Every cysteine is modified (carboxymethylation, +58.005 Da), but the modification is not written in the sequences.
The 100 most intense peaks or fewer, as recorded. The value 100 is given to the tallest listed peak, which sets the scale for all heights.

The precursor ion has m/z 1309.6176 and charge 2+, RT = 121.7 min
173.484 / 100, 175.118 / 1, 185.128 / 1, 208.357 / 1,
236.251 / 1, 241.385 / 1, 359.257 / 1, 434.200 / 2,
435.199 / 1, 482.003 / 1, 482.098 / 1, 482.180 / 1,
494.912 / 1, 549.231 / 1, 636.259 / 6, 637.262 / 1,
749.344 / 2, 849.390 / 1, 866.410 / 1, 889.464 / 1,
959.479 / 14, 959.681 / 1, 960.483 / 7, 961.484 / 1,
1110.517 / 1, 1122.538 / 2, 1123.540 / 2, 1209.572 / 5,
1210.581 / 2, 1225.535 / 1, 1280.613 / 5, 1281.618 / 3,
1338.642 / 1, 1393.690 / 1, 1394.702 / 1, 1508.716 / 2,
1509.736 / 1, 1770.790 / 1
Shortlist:
1. ALVSSM(+31.99)LDNFDIASYPLISDSGDR (35%)
2. something else (65%)
Neutral mass: 2617.221 Da
Fragment assignments: y1 175.118, y4 434.200, y5 549.231, y6 636.259, y7 749.344, y9 959.479, y10 1122.538, y11 1209.572, y12 1280.613, y13 1393.690, y14 1508.716, b2 185.128, b8 849.390, b10 1110.517, b11 1225.535, b12 1338.642, y6 isotope 637.262, y9 isotope 960.483, y9 2nd isotope 961.484, y10 isotope 1123.540, y11 isotope 1210.581, y12 isotope 1281.618, y13 isotope 1394.702

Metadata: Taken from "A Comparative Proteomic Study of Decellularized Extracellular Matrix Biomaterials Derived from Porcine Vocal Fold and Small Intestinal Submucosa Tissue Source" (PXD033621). The biological source of the sample is Sus scrofa. Sample conditions: material: small intestinal submucosa; treatment: decellularized (commercial). The digesting enzyme was trypsin. Instrument of acquisition: Orbitrap Fusion.